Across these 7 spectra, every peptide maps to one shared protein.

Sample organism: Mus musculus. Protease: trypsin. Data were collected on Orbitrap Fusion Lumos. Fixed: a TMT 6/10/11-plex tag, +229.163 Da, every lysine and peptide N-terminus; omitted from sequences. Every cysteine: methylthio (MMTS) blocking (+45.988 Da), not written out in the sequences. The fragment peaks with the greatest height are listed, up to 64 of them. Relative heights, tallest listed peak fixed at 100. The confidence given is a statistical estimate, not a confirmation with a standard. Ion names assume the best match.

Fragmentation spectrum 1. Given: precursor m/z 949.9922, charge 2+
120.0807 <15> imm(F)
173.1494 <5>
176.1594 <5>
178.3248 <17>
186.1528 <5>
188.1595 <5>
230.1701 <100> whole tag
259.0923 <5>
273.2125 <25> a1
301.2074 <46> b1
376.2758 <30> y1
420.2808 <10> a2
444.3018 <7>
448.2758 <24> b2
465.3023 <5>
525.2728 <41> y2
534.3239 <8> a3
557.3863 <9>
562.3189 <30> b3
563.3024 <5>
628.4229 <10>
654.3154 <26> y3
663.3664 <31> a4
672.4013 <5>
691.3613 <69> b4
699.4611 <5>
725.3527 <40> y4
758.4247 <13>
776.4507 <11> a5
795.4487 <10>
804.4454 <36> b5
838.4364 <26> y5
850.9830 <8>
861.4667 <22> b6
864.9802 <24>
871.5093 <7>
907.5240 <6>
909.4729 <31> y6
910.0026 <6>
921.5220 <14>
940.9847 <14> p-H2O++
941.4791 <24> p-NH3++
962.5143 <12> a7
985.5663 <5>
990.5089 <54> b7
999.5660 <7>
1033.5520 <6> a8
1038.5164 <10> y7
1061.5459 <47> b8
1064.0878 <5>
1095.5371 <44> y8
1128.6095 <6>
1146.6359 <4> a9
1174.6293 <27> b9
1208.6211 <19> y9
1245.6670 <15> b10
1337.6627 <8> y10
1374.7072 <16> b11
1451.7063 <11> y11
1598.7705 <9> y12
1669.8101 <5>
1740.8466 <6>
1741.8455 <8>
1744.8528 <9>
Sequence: AFNELGEALAECK
Match confidence: confident, 99%

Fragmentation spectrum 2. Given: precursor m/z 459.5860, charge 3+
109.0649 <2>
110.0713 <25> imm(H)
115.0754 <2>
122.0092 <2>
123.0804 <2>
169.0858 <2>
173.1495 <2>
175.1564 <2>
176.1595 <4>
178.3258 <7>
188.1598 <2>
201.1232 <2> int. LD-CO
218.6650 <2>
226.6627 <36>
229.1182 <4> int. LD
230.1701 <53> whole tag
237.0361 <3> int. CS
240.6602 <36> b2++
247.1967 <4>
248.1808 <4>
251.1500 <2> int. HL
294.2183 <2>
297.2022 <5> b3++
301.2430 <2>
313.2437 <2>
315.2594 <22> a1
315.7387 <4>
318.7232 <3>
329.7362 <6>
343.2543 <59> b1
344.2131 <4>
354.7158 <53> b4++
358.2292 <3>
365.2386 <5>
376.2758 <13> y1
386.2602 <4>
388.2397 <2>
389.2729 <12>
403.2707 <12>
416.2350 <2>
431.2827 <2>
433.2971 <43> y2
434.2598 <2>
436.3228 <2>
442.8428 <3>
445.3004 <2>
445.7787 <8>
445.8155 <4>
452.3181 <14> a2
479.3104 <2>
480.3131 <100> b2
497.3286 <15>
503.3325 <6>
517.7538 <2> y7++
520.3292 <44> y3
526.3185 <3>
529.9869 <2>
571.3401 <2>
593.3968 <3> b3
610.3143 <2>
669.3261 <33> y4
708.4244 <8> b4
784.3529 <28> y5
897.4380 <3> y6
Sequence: IHLDCSGK
Match confidence: confident, 99%

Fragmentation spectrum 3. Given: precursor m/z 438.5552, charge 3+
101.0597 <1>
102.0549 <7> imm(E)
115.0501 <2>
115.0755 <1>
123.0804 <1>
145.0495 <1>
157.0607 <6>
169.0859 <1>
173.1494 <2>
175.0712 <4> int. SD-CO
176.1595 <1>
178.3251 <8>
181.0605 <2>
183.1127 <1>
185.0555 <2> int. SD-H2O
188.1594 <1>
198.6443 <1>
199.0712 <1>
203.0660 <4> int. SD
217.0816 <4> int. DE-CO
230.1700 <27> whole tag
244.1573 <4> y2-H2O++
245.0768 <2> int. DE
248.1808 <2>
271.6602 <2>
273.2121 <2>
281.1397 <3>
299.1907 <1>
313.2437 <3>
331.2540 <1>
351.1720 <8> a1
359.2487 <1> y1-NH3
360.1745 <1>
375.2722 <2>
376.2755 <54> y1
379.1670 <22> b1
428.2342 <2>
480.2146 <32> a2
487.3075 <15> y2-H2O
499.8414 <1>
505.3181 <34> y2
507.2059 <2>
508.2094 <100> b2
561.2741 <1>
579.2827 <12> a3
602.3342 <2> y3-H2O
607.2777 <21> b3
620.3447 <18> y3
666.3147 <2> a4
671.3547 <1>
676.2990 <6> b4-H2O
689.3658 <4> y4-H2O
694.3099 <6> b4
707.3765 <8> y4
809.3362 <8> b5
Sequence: CEVSDEK
Match confidence: confident, 99%

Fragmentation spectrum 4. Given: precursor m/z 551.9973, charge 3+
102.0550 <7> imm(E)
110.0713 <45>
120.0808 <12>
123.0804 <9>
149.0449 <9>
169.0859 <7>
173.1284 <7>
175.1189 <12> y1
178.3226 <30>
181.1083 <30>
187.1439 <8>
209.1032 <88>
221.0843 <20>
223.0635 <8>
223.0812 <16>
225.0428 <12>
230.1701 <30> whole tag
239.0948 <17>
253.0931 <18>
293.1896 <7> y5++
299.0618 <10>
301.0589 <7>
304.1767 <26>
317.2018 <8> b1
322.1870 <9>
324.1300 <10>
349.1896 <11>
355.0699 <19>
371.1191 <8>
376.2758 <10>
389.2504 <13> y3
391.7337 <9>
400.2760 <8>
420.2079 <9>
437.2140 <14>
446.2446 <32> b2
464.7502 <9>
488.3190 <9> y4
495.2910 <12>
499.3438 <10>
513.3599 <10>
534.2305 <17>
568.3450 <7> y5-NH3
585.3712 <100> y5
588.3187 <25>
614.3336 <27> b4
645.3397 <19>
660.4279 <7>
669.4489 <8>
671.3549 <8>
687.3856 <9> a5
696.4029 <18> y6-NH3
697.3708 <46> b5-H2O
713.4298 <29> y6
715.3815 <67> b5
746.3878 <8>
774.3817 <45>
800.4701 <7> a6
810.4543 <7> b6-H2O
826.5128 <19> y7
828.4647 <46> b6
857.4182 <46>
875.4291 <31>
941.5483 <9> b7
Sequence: SEPATLLQPVTIR
Match confidence: confident, 99%

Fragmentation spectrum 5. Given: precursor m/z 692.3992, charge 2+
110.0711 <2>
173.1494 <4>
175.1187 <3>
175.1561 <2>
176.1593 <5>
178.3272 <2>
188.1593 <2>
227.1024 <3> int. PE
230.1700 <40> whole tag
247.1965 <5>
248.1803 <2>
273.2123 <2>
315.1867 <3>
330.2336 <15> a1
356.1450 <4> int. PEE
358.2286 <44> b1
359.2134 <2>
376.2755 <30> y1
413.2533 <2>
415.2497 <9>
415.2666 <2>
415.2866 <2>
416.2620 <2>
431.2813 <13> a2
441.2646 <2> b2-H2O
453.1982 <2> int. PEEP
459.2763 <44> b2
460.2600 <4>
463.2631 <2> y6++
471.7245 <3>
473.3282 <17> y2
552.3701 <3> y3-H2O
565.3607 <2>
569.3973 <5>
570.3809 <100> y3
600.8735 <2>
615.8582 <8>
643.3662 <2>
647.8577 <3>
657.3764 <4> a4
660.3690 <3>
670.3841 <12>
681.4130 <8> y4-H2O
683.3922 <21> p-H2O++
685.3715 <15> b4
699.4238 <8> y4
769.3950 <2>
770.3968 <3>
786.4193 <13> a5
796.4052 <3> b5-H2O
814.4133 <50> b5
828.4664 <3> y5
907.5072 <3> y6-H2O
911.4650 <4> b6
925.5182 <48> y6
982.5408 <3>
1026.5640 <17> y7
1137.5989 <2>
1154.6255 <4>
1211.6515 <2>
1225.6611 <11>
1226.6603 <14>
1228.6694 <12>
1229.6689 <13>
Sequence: QTPEEPPK
Match confidence: confident, 99%

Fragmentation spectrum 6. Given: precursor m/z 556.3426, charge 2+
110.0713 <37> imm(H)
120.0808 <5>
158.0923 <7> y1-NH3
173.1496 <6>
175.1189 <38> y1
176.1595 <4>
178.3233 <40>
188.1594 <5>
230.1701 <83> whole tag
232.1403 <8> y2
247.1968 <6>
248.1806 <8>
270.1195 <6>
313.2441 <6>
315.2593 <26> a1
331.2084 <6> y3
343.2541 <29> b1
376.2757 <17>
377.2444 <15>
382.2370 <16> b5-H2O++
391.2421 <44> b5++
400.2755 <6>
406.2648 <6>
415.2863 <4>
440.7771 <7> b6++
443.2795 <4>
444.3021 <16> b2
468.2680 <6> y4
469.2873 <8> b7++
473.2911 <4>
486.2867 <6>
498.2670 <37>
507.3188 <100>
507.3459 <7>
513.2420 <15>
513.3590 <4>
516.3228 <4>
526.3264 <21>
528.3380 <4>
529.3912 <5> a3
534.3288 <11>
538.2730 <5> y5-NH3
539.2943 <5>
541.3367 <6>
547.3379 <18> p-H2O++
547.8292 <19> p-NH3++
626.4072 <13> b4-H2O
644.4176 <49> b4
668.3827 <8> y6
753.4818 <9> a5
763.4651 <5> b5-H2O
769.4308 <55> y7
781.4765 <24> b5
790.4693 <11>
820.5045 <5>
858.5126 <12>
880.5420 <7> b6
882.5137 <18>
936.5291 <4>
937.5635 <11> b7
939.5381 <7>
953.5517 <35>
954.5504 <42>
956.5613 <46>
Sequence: ITISHVGR
Match confidence: confident, 98%

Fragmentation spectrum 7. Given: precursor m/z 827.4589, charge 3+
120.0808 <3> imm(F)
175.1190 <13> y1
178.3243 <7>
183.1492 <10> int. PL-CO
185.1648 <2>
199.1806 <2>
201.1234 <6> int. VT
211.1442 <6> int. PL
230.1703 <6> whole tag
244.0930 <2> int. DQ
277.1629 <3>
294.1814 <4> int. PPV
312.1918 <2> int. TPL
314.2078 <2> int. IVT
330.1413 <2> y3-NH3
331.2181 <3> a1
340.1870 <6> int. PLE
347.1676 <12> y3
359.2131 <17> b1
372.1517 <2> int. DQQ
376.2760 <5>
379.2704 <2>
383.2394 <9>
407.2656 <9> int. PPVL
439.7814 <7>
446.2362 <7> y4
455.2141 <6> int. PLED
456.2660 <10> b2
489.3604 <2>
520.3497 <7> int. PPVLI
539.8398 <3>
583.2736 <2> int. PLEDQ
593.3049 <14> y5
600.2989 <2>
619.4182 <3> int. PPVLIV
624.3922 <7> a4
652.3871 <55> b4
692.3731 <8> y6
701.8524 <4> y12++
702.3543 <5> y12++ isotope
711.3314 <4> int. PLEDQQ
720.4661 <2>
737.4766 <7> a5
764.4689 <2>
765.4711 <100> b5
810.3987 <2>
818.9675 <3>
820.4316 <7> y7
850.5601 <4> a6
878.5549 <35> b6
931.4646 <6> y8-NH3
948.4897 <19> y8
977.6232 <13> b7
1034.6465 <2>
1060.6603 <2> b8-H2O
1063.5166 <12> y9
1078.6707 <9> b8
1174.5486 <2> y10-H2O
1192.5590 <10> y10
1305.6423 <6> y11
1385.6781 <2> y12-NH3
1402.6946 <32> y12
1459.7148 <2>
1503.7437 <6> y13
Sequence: EPPVLIVTPLEDQQVFVGDR
Match confidence: confident, 99%

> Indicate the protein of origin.
Myosin-binding protein C, fast-type (Mybpc2, Q5XKE0).

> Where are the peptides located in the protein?
QTPEEPPK (25-32), EPPVLIVTPLEDQQVFVGDR (338-357), CEVSDEK (455-461), ITISHVGR (479-486), IHLDCSGK (536-543), SEPATLLQPVTIR (815-827), AFNELGEALAECK (1117-1129).

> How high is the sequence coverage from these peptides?
They account for 77 of the protein's 1136 residues (7%).